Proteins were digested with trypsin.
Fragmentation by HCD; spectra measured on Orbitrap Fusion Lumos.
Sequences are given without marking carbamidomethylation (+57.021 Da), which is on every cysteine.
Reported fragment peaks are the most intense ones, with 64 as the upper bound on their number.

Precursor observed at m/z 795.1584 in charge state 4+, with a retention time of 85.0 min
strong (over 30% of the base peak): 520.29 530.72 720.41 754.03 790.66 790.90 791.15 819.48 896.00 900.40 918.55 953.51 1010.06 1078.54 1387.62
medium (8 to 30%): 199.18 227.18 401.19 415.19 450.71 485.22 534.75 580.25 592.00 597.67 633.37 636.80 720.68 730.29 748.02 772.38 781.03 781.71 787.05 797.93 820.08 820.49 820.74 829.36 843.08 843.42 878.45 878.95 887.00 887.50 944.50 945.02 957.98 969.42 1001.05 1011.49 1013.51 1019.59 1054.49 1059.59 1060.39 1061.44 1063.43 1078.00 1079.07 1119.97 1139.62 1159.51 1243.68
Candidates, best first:
1) SCRPNDVACVLDPVHTISHTVVSLPTFR (prob. 0.99)
Modifications: only the fixed ones
Chemical formula: C137H221N41O42S2
Mass error: +5.8 ppm
Matched intensity: 70%
Cleavages seen: 16 of 27
Order taken from the database: S1-D6, P13-V14, H15-I17, P25-R28
Labelled peaks: 415.19 [b7++], 450.71 [b8++], 520.29 [y4], 530.72 [b9++], 580.25 [b10++], 597.67 [y16+++], 633.37 [y5], 636.80 [b11++], 720.41 [y6], 730.29 [b6], 754.03 [b20+++], 787.05 [b21+++], 790.66 [parent-H2O++++], 790.90 [parent-NH3++++], 791.15 [parent-NH3++++ isotope], 797.93 [y14++], 819.48 [y7], 820.08 [b22+++], 829.36 [b7], 887.00 [y16-H2O++], 887.50 [y16-NH3++], 896.00 [y16++], 900.40 [b8], 918.55 [y8], 944.50 [y17-H2O++], 953.51 [y17++], 1001.05 [y18-H2O++], 1010.06 [y18++], 1011.49 [b18++], 1019.59 [y9], 1059.59 [y19++], 1139.62 [y20++], 1159.51 [b10], 1243.68 [y11], 1387.62 [b12]